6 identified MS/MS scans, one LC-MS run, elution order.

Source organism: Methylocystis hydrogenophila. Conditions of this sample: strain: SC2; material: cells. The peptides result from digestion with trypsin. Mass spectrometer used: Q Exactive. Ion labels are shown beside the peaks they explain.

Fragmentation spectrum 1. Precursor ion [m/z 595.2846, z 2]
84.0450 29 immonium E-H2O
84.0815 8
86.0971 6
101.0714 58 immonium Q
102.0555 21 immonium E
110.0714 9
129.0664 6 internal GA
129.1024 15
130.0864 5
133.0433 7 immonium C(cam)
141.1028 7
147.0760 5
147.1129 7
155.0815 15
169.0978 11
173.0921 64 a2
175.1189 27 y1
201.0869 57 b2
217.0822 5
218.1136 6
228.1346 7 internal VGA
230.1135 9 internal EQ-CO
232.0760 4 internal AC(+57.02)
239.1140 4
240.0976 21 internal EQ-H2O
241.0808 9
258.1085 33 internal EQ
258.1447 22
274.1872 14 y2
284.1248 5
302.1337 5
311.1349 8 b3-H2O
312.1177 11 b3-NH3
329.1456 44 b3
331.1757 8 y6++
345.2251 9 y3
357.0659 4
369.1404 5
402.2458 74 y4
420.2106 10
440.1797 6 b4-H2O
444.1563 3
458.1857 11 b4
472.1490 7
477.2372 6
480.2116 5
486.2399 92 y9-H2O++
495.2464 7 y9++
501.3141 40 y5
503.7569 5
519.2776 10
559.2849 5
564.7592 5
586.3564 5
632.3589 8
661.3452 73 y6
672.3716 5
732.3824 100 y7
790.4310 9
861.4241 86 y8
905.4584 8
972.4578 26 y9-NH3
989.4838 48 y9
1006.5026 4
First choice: AEQEAC(+57.02)VGAVR 0.99

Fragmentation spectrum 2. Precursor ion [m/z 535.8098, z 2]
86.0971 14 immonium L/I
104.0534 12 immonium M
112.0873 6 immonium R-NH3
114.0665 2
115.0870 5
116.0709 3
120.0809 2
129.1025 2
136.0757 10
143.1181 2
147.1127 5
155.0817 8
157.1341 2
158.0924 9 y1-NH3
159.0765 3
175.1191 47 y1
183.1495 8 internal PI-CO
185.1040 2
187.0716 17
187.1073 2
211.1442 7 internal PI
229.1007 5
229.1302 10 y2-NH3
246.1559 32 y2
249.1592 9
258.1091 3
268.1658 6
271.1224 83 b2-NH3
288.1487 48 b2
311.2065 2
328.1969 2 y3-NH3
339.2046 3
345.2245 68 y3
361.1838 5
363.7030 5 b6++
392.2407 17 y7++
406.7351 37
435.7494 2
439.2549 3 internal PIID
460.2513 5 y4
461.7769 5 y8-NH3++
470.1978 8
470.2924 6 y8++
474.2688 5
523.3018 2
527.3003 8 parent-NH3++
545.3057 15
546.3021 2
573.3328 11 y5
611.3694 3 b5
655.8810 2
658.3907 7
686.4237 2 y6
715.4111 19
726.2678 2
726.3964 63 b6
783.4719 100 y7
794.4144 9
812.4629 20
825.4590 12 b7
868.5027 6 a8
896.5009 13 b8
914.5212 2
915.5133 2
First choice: MRPIIDVAR 0.99

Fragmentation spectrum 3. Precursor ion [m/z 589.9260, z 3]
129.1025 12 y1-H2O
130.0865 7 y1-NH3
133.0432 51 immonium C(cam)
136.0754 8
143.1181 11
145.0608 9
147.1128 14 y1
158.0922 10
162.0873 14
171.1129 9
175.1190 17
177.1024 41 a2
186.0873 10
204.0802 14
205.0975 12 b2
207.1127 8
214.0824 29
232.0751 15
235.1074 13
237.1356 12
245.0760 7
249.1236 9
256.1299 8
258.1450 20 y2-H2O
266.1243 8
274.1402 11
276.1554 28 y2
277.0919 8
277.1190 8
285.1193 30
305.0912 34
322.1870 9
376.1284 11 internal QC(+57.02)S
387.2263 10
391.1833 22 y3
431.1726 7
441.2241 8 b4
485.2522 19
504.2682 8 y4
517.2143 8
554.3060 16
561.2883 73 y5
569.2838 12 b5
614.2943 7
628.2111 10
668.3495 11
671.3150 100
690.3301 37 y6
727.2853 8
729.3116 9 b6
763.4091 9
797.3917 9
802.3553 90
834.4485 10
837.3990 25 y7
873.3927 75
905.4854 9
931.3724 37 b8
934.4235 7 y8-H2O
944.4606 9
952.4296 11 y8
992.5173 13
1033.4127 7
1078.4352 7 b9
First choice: GFVHQC(+57.02)SDFEGLDEK 0.99

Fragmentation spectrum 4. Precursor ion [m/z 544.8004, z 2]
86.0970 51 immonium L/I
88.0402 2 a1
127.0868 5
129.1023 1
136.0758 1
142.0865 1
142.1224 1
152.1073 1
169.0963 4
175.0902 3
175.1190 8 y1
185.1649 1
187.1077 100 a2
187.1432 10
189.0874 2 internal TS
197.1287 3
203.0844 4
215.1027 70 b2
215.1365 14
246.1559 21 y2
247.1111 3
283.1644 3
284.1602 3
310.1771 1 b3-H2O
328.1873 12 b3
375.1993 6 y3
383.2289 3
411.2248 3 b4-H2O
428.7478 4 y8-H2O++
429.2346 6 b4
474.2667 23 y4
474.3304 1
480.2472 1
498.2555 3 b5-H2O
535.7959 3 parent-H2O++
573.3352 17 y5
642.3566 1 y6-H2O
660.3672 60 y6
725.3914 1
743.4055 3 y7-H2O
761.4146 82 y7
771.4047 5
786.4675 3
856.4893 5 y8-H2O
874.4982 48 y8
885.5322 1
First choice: DVLTSVVEAR 0.99

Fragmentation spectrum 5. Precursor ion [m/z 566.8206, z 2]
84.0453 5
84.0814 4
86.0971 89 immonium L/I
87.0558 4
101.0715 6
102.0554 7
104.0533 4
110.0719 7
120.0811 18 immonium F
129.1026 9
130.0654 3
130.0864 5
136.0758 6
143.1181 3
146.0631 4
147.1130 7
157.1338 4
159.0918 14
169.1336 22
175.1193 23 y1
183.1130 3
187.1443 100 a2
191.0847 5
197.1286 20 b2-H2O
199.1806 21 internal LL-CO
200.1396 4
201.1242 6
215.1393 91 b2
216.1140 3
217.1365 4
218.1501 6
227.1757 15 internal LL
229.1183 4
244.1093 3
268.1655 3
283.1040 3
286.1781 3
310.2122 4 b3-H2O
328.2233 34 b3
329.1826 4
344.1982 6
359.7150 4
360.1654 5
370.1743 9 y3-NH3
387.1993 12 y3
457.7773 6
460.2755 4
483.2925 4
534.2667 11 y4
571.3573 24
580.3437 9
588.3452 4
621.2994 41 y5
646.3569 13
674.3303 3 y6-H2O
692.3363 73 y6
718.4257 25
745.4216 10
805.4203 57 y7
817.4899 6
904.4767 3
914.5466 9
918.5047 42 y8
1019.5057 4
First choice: TLLLASFPDR 0.99

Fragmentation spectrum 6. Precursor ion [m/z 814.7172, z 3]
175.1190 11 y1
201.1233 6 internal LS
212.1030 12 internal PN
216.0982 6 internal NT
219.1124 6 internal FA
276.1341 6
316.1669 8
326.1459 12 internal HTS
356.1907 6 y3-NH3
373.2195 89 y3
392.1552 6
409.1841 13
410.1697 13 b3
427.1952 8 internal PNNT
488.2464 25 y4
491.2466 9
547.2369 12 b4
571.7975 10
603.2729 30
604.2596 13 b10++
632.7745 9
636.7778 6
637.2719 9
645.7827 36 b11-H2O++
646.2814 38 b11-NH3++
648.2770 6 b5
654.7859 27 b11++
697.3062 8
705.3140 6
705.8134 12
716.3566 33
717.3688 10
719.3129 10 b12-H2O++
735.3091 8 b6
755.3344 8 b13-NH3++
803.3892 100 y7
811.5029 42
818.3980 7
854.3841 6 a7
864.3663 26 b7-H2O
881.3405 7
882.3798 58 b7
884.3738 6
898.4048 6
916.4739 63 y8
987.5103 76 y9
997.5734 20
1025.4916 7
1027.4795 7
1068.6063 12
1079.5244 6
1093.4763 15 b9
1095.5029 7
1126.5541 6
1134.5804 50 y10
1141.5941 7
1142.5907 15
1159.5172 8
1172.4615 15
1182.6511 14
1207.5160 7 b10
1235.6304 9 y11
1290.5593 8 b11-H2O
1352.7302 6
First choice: M(+15.99)YVHTSFPNNTFALDLSDPTR 0.99
Probably mixed in: TPHDEWDYAGINFM(+15.99)M(+15.99)LSEQK (3+), giving y4 = 491.2466 | b7 = 881.3405 | y7 = 898.4048 | y9 = 1159.5172 | b10 = 1172.4615